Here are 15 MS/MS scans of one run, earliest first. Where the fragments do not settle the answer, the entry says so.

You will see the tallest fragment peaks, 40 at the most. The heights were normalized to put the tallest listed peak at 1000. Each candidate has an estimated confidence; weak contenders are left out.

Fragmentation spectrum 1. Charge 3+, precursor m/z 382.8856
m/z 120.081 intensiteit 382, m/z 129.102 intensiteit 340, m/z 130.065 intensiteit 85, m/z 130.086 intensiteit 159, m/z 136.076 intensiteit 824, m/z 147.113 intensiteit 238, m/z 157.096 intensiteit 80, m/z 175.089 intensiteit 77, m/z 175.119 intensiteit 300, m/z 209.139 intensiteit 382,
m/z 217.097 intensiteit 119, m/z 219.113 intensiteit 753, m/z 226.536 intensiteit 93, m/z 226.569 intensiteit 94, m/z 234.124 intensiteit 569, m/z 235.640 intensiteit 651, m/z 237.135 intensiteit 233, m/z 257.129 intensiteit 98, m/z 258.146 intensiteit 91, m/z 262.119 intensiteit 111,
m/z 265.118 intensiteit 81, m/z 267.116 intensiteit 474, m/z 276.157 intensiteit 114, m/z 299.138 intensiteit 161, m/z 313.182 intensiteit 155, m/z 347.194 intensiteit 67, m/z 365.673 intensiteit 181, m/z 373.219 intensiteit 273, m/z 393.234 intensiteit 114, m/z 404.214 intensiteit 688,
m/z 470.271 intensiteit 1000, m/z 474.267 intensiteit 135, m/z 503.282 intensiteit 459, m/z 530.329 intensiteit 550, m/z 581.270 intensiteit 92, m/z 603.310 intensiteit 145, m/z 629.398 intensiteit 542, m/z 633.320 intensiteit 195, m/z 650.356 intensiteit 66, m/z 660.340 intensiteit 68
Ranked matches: unassigned

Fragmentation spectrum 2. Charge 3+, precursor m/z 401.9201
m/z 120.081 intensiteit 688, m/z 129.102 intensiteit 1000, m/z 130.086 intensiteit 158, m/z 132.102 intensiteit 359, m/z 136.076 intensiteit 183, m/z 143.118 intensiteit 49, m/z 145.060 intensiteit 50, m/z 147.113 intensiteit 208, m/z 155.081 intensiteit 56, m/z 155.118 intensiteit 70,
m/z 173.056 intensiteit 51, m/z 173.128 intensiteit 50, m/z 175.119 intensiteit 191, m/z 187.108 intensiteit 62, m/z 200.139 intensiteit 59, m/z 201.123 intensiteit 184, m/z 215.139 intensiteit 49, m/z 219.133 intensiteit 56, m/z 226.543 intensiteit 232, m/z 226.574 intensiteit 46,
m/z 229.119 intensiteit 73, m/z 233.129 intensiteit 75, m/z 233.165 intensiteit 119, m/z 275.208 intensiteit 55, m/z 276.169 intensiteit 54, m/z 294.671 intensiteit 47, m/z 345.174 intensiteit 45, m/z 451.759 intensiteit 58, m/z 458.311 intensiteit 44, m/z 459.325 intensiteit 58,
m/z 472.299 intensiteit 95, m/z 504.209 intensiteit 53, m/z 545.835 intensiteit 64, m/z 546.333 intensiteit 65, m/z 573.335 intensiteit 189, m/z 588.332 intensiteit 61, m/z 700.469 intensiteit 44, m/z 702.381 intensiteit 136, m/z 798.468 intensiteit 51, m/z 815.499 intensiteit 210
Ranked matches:
* IFKDLQLAKK (0.99)
Mass error: -0.2 ppm
Cleavages seen: 7 of 9
Source protein: ABC-type dipeptide transport system, periplasmic component (Ferpe_0409, H9UAK6)
Explained peaks:
147.113  y1
275.208  y2
459.325  y4
700.469  y6
815.499  y7
472.299  y8++
545.835  y9++
129.102  y1-H2O
130.086  y1-NH3
798.468  y7-NH3
233.165  a2
120.081  imm F
546.333  y9++ isotope

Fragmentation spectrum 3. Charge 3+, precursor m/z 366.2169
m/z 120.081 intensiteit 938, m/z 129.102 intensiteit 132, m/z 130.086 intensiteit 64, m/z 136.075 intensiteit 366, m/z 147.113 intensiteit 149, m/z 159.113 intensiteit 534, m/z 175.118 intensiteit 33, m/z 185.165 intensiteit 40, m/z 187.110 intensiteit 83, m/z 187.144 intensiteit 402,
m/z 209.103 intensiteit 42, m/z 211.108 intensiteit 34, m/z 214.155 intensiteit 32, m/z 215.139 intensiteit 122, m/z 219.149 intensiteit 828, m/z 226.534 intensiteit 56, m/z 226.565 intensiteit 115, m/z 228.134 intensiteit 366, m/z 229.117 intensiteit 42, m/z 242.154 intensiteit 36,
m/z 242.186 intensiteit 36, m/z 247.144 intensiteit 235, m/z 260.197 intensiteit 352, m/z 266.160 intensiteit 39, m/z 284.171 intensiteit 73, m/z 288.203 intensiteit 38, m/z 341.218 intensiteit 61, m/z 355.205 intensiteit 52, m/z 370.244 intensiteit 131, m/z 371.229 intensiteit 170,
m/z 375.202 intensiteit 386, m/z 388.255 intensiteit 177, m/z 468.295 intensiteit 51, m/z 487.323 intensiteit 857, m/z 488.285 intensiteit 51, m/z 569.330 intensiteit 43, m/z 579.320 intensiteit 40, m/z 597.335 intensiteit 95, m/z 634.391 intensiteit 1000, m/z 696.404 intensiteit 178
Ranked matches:
* SVTLVEIAHK (0.99)
Mass error: +0.1 ppm
Cleavages seen: 7 of 9
Source protein: NAD(FAD)-dependent dehydrogenase (Ferpe_0559, H9UB01)
Explained peaks:
147.113  y1
284.171  y2
355.205  y3
468.295  y4
597.335  y5
696.404  y6
187.110  b2
129.102  y1-H2O
130.086  y1-NH3
266.160  y2-H2O
579.320  y5-H2O
159.113  a2

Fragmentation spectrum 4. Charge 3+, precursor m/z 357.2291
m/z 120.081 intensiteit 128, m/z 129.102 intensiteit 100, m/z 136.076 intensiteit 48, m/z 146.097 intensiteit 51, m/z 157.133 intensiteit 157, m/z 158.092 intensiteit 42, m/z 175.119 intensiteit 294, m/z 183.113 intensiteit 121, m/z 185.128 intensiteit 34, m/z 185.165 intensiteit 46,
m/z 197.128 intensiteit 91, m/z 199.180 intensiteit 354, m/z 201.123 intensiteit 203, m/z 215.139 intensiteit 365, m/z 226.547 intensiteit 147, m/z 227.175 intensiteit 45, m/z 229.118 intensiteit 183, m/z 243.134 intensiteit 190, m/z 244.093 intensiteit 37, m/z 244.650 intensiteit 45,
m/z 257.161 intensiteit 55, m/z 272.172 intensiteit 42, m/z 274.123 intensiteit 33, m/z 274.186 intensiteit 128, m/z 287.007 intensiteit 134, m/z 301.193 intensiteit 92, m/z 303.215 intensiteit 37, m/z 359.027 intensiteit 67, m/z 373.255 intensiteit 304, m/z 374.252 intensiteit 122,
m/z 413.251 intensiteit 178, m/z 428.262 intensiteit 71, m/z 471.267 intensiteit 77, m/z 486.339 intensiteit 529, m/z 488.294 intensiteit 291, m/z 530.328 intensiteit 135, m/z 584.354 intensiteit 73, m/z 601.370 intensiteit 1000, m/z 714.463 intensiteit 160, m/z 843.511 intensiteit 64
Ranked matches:
* LIEILNAKR (0.99)
Mass error: -0.1 ppm
Cleavages seen: 7 of 8
Source protein: Glycoside/pentoside/hexuronide transporter (Ferpe_1236, H9UCT1)
Explained peaks:
175.119  y1
303.215  y2
374.252  y3
488.294  y4
244.650  y4++
601.370  y5
301.193  y5++
714.463  y6
843.511  y7
227.175  b2
158.092  y1-NH3
471.267  y4-NH3
584.354  y5-NH3
413.251  y7-H2O++
199.180  a2
215.139  int IE-CO
243.134  int IE

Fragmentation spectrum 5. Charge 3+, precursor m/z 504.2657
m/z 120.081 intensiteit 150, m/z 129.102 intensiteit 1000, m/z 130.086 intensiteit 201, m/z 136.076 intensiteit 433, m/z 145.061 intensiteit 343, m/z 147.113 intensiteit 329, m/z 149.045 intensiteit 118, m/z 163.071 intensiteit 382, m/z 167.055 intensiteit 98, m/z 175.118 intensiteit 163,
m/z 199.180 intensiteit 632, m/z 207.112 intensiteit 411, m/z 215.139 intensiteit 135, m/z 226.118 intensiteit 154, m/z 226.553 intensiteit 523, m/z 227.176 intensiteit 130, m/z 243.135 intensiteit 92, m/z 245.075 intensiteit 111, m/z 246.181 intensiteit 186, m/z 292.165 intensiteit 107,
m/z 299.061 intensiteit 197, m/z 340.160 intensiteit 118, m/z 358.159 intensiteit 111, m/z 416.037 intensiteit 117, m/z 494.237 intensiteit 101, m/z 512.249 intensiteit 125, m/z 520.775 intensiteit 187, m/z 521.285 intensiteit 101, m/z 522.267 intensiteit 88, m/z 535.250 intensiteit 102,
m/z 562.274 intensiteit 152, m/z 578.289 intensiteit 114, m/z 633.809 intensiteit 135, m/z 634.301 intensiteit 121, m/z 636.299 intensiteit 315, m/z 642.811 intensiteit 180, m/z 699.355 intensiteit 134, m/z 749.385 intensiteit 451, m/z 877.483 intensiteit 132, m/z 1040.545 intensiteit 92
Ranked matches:
* IIEDYKITC(cam)EVK (0.50)
* ILEDYKITC(cam)EVK (0.50)
I/L variants: identical fragment masses.
Explained peaks (top candidate):
147.113  y1
246.181  y2
535.250  y4
636.299  y5
749.385  y6
877.483  y7
1040.545  y8
520.775  y8++
578.289  y9++
642.811  y10++
699.355  y11++
227.176  b2
634.301  b5
129.102  y1-H2O
130.086  y1-NH3
633.809  y10-H2O++
199.180  a2
215.139  int IT
243.135  int IE
245.075  int ED
292.165  int YK
358.159  int IED
136.076  imm Y

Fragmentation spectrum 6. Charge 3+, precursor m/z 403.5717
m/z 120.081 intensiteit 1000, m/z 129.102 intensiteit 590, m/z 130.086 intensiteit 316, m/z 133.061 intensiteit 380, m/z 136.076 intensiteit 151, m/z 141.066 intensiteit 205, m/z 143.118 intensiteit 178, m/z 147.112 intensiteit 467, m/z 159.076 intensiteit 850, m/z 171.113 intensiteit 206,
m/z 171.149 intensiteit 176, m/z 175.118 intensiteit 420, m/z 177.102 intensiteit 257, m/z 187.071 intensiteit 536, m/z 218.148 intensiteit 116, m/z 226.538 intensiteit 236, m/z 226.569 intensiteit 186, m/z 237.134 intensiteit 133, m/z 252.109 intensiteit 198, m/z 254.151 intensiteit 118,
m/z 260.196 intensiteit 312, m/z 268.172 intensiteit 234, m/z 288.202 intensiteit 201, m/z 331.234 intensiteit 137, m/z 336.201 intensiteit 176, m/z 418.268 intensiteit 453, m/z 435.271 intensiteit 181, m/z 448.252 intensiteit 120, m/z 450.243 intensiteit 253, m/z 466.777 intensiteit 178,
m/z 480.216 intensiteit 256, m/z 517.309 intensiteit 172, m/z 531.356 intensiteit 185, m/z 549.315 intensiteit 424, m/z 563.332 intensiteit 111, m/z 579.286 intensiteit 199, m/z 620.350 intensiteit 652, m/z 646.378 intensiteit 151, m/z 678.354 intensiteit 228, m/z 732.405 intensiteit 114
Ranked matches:
* VVHNIDISALK (0.99)
Mass error: +0.7 ppm
Cleavages seen: 8 of 10
Source protein: Polymerase with PALM domain, HD hydrolase domain and Zn ribbon (Ferpe_1517, H9UDJ2)
Explained peaks:
147.112  y1
260.196  y2
331.234  y3
418.268  y4
531.356  y5
646.378  y6
336.201  b3
450.243  b4
563.332  b5
678.354  b6
129.102  y1-H2O
130.086  y1-NH3
171.149  a2
480.216  int HNID

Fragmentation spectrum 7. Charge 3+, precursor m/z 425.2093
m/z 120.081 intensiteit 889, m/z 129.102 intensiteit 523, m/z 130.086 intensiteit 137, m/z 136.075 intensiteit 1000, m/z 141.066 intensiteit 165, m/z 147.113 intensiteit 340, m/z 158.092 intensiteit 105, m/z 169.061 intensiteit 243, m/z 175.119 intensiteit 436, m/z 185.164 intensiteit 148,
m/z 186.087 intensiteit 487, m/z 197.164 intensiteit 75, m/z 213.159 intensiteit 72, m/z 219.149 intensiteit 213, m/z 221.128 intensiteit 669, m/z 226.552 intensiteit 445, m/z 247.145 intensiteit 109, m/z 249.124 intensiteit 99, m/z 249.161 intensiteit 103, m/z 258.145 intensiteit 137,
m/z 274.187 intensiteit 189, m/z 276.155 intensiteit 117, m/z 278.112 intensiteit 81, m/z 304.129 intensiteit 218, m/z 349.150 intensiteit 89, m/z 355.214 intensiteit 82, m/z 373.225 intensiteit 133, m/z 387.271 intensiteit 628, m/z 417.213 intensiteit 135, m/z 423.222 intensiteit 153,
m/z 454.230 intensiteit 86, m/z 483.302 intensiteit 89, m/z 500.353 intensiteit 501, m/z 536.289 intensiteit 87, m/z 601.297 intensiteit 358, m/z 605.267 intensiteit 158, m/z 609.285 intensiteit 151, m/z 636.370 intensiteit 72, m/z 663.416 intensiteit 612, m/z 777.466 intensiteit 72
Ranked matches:
* KMIYEDAFEK (0.99)
Mass error: +0.0 ppm
Cleavages seen: 6 of 9
Source protein: Anti-sigma factor antagonist (Ferpe_0996, H9UC62)
Explained peaks:
147.113  y1
276.155  y2
423.222  y3
609.285  y5
373.225  b3
536.289  b4
129.102  y1-H2O
130.086  y1-NH3
258.145  y2-H2O
355.214  b3-H2O
120.081  imm F
136.075  imm Y

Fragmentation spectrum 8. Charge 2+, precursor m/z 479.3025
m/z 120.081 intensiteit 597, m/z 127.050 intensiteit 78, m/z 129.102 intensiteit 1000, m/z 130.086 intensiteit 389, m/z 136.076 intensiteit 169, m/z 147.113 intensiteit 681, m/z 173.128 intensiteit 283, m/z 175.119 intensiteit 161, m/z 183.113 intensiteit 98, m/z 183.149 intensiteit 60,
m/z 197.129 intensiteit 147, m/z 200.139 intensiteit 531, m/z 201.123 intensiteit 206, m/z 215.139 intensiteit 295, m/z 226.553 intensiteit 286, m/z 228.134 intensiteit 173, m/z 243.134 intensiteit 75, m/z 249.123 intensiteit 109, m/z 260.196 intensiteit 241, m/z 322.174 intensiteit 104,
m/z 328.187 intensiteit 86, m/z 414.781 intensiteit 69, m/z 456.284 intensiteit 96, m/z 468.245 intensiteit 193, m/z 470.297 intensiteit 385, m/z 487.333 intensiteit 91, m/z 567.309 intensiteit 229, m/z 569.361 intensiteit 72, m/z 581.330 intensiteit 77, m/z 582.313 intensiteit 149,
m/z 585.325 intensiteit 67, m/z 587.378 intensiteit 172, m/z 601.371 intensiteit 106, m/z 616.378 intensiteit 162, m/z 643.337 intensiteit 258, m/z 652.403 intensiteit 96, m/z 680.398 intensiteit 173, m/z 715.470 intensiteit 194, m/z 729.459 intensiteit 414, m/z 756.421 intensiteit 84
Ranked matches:
* ELKDVILK (0.99)
Mass error: -0.2 ppm
Cleavages seen: 6 of 7
Source protein: Nitroreductase (Ferpe_0638, H9UB74)
Explained peaks:
147.113  y1
260.196  y2
587.378  y5
715.470  y6
414.781  y7++
243.134  b2
585.325  b5
129.102  y1-H2O
130.086  y1-NH3
569.361  y5-H2O
468.245  b4-H2O
567.309  b5-H2O
680.398  b6-H2O
215.139  a2
470.297  prec-H2O++
328.187  int DVI
456.284  int LKDV

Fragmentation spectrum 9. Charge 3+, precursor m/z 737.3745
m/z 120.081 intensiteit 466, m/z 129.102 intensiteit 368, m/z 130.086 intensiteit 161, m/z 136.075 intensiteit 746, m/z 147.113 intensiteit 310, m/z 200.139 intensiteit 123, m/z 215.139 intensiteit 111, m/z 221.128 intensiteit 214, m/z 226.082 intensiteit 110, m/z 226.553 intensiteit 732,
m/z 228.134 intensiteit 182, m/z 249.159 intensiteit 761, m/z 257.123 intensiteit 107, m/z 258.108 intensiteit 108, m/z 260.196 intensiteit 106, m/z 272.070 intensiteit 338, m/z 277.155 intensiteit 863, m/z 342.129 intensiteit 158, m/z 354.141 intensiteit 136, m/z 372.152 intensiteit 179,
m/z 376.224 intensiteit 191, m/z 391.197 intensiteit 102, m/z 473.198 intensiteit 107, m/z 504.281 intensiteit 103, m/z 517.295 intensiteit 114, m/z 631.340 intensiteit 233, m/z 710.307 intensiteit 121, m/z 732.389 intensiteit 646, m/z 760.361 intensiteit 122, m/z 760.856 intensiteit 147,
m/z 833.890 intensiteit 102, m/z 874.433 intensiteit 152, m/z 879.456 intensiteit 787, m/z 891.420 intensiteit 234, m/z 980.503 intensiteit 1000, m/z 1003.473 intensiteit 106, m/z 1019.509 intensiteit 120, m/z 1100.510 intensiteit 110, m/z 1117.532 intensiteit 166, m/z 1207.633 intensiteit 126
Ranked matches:
* IYVQQNQENITFTNEQIK (0.99)
Mass error: +0.1 ppm
Cleavages seen: 13 of 17
Source protein: S-layer protein (Ferpe_0956, H9UC23)
Explained peaks:
147.113  y1
260.196  y2
517.295  y4
631.340  y5
732.389  y6
879.456  y7
980.503  y8
1207.633  y10
277.155  b2
376.224  b3
504.281  b4
874.433  b7
1003.473  b8
1117.532  b9
129.102  y1-H2O
130.086  y1-NH3
1100.510  b9-NH3
249.159  a2
200.139  int VQ-CO
215.139  int IT
228.134  int VQ
257.123  int QQ
258.108  int QE
354.141  int NQE-H2O
372.152  int NQE
391.197  int YVQ
473.198  int TNEQ
120.081  imm F
136.075  imm Y

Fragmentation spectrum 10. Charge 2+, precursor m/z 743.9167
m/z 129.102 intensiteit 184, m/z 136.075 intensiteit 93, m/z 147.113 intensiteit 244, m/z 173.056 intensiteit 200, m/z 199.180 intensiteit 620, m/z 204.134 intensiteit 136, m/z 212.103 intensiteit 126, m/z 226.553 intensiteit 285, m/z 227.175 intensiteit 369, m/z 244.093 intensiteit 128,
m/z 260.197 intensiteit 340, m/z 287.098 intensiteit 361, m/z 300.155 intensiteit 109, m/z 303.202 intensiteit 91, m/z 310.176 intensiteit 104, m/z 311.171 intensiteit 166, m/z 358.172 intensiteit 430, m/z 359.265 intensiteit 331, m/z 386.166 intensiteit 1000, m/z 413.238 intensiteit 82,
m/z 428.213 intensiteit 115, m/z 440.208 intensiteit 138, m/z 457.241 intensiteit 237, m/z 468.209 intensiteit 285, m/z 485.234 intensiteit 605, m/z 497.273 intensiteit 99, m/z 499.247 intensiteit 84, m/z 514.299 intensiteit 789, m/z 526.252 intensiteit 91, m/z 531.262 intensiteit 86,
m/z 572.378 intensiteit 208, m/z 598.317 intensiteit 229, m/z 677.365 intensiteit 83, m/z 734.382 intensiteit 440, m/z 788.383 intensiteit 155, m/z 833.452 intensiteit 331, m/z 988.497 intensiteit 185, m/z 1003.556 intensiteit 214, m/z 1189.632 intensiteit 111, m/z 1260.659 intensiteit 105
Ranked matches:
* LLADAGLVGYPNVGK (0.99)
Mass error: -0.2 ppm
Cleavages seen: 11 of 14
Source protein: GTPase Obg (obg, H9U9X2)
Explained peaks:
147.113  y1
204.134  y2
303.202  y3
514.299  y5
677.365  y6
734.382  y7
833.452  y8
1003.556  y10
1189.632  y12
1260.659  y13
227.175  b2
413.238  b4
129.102  y1-H2O
497.273  y5-NH3
199.180  a2
244.093  int DAG
300.155  int LAD
311.171  int PNV
136.075  imm Y

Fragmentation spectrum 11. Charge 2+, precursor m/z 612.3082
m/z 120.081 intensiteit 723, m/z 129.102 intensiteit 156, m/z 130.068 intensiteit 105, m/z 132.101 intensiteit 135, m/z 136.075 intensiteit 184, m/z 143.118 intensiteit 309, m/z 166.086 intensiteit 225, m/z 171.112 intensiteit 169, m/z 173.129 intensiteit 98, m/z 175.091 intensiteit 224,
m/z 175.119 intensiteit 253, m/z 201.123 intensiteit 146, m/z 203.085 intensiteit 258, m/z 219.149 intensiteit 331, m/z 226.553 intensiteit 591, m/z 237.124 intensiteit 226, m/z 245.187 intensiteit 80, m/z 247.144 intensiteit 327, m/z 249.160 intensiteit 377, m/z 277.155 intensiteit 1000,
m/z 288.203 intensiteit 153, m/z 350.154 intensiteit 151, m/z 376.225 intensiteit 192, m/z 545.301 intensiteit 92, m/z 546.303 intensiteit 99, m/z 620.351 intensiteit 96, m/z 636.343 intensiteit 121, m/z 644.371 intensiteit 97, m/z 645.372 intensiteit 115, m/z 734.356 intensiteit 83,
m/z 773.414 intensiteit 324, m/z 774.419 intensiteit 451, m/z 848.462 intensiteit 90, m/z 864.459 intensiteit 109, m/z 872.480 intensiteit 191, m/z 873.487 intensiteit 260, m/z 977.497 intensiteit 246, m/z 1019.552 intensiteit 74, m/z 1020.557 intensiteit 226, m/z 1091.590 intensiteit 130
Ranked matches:
* VM(ox)EDILNAFR (0.90)
Mass error: +0.2 ppm
Cleavages seen: 4 of 9
Source protein: (E)-4-hydroxy-3-methyl-but-2-enyl pyrophosphate reductase (Ferpe_1885, H9UEJ1)
Explained peaks:
175.119  y1
620.351  y5
848.462  y7
977.497  y8
120.081  imm F

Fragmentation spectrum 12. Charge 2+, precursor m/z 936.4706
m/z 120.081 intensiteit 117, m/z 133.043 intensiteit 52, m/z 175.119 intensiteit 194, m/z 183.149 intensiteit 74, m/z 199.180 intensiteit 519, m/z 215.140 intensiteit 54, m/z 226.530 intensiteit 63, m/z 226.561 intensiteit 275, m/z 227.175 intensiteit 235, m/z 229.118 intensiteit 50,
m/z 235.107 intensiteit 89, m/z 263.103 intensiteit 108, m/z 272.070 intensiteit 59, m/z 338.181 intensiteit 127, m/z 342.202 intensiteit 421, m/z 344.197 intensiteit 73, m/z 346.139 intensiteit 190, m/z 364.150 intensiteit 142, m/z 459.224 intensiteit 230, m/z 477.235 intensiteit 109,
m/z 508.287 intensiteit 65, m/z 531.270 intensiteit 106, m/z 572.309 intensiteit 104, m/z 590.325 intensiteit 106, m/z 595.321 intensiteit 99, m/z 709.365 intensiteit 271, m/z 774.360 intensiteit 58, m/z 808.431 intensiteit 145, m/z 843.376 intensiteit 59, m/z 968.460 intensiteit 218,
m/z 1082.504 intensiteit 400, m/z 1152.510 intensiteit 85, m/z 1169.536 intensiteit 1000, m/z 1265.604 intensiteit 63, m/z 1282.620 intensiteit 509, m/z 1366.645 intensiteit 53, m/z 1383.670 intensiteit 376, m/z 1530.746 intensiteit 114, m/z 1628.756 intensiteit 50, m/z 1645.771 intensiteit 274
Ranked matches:
* IIDFTLSNC(cam)VNSGIYR (0.99)
Mass error: +1.0 ppm
Cleavages seen: 13 of 15
Source protein: Glucose-1-phosphate adenylyltransferase (glgC, H9U9N4)
Explained peaks:
175.119  y1
338.181  y2
508.287  y4
595.321  y5
709.365  y6
808.431  y7
968.460  y8
1082.504  y9
1169.536  y10
1282.620  y11
1383.670  y12
1530.746  y13
1645.771  y14
227.175  b2
342.202  b3
590.325  b5
1152.510  y10-NH3
1265.604  y11-NH3
1366.645  y12-NH3
572.309  b5-H2O
199.180  a2
215.140  int TL
229.118  int ID
235.107  int DF-CO
263.103  int DF
346.139  int DFT-H2O
364.150  int DFT
477.235  int IDFT
120.081  imm F
133.043  imm C(cam)

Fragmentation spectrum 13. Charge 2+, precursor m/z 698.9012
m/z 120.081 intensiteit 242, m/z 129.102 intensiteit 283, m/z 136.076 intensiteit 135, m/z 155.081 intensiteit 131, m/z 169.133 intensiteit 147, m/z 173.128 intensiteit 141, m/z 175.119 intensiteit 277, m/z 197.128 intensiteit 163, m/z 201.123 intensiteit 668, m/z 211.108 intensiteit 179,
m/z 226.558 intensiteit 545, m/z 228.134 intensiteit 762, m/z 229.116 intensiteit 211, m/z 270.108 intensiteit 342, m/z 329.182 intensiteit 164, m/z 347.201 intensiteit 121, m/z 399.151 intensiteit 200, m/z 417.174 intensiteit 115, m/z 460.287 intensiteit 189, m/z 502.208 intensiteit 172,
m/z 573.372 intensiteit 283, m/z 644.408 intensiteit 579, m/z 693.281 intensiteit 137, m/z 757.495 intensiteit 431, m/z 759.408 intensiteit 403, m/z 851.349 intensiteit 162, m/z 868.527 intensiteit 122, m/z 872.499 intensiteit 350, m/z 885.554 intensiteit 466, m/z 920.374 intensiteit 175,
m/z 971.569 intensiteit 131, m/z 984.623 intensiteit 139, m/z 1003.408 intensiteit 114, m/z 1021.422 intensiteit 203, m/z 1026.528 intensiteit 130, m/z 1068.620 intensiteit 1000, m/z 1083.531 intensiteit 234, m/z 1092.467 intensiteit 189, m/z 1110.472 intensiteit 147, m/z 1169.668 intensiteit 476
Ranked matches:
* VQTPVLGWVIER (0.99)
Mass error: +0.3 ppm
Cleavages seen: 6 of 11
Source protein: Reverse gyrase (rgy, H9UDK4)
Explained peaks:
175.119  y1
759.408  y6
872.499  y7
971.569  y8
1068.620  y9
1169.668  y10
228.134  b2
329.182  b3
211.108  b2-NH3

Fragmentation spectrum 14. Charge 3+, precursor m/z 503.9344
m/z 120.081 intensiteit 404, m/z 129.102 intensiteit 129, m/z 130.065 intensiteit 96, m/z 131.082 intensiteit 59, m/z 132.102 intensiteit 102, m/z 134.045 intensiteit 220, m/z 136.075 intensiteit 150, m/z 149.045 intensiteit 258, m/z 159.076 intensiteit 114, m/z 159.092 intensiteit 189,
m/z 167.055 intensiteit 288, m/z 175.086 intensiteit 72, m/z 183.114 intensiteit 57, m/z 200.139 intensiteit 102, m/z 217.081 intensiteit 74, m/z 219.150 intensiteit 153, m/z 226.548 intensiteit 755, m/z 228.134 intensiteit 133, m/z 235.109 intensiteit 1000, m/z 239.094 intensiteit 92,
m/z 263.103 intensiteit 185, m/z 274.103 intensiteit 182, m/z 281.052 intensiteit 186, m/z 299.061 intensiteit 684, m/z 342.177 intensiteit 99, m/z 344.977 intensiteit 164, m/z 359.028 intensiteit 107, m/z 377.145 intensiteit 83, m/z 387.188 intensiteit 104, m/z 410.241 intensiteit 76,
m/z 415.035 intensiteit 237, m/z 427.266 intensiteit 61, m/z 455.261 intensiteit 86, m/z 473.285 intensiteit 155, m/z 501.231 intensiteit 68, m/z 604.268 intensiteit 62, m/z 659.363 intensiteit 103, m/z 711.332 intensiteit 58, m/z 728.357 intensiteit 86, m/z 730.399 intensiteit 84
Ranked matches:
* ATMIYTVAWAINR (0.90)
Mass error: +0.3 ppm
Cleavages seen: 3 of 12
Source protein: Carbohydrate ABC transporter substrate-binding protein, CUT1 family (Ferpe_1601, H9UDR7)
Explained peaks:
473.285  y4
659.363  y5
730.399  y6
136.075  imm Y
159.092  imm W

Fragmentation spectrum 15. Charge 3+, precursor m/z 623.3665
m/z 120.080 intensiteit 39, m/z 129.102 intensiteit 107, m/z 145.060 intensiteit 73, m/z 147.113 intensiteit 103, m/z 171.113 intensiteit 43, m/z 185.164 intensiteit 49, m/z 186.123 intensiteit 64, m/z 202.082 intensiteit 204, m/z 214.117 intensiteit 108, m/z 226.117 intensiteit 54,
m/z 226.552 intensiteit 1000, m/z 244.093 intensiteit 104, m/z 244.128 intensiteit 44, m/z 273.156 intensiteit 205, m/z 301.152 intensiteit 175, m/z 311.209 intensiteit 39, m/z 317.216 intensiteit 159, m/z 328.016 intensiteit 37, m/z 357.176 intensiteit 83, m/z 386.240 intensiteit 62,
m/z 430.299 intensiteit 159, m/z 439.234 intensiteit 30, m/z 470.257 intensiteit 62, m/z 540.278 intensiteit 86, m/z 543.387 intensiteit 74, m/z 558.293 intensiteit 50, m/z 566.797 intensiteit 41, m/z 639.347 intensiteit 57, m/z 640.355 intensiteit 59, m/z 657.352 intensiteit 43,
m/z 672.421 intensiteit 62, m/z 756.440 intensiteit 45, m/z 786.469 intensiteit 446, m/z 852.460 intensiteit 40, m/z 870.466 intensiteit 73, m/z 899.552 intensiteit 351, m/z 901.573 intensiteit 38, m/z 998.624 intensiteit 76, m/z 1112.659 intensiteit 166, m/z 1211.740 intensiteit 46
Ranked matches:
* SGGVLGSVVNVINEIIGIK (0.99)
Mass error: -0.1 ppm
Cleavages seen: 14 of 18
Source protein: Hydrogenase, Fe-only (Ferpe_0862, H9UBT3)
Explained peaks:
147.113  y1
317.216  y3
430.299  y4
543.387  y5
672.421  y6
786.469  y7
899.552  y8
998.624  y9
1112.659  y10
1211.740  y11
145.060  b2
202.082  b3
301.152  b4
558.293  b7
657.352  b8
870.466  b10
129.102  y1-H2O
540.278  b7-H2O
639.347  b8-H2O
852.460  b10-H2O
273.156  a4
171.113  int LG
186.123  int VN-CO
214.117  int VN
226.117  int GSV-H2O
244.093  int NE
244.128  int GSV
357.176  int INE
470.257  int INEI

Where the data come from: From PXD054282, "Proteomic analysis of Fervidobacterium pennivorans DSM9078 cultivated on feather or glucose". Sample species: Fervidobacterium pennivorans DSM 9078. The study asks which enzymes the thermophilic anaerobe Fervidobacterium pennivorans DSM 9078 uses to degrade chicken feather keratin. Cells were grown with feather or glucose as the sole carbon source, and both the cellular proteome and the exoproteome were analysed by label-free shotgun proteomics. The sample: strain: DSM 9078; genome: CP003260. Proteolysis was carried out with trypsin. MS used: Orbitrap Exploris 480.